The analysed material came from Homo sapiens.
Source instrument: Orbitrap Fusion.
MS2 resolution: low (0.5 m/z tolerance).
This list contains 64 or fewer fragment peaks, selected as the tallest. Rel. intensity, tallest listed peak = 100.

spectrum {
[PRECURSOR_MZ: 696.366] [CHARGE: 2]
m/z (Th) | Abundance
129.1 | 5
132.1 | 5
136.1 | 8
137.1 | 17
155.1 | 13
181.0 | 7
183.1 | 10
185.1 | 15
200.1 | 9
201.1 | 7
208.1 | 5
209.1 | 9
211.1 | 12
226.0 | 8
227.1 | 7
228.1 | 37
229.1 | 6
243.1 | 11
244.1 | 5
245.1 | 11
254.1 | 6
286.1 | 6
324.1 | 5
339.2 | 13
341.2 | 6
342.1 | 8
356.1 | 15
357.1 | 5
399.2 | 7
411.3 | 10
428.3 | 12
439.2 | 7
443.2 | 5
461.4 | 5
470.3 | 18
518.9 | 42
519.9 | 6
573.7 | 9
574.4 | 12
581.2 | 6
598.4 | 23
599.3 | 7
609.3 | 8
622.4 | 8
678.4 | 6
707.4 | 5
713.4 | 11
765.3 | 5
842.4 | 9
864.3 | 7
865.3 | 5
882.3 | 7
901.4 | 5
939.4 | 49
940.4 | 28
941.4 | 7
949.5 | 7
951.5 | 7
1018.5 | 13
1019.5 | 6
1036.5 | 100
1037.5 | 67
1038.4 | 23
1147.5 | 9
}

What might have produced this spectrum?
LNQPPEDGISSVK[Label:13C(6)15N(2)]
Confidence: high

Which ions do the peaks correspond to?
ion	m/z
y(1)	155.1
y(2)	254.1
y(3)	341.2
y(4)	428.3
y(6)	598.4
y(7)	713.4
y(8)	842.4
y(9)	939.4
y(9)++	470.3
y(10)	1036.5
y(10)++	518.9
b(2)	228.1
b(3)	356.1
y(1)-H2O	137.1
y(3)-NH3	324.1
y(4)-NH3	411.3
y(6)-NH3	581.2
y(10)-H2O	1018.5
y(11)-NH3	1147.5
b(2)-NH3	211.1
b(3)-NH3	339.2
a(2)	200.1
y(6) M+1	599.3
y(9) M+1	940.4
y(10) M+1	1037.5

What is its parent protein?
Mitotic checkpoint protein BUB3 (BUB3, O43684), residues 9 to 21.